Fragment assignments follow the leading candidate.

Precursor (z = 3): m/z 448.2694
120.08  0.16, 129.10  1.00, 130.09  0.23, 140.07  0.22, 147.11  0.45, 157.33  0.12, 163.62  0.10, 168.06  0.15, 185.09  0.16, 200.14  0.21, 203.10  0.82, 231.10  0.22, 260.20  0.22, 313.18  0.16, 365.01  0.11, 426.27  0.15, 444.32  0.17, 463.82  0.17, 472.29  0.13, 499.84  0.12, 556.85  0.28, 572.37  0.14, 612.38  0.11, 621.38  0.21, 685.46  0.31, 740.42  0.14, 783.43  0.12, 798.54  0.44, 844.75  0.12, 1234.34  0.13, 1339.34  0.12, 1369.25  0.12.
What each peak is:
- 129.10: y1-H2O
- 130.09: y1-NH3
- 147.11: y1
- 200.14: int AK
- 203.10: a2
- 231.10: b2
- 260.20: y2
- 444.32: y4
- 463.82: y8++
- 556.85: y10++
- 572.37: y5
- 612.38: y11-H2O++
- 621.38: y11++
- 685.46: y6
- 798.54: y7
Assignment: TEDAKILQALLK
ID confidence: 99%
Formula: C60H107N15O19
Mass error: -0.3 ppm
Cleavages seen: 9 of 11
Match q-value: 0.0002
Protein match: Guanyl-specific ribonuclease pgl-1 (pgl-1, Q9TZQ3)
Location: 130-141
Taxon: Caenorhabditis elegans

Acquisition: The sample analysed here came from Caenorhabditis elegans. Conditions of this sample: material: embryos; treatment: heat stress (26 °C); extract: GFP-Trap immunoprecipitation. Peptides were produced with trypsin as the protease. Acquisition: HCD on Orbitrap Exploris 480.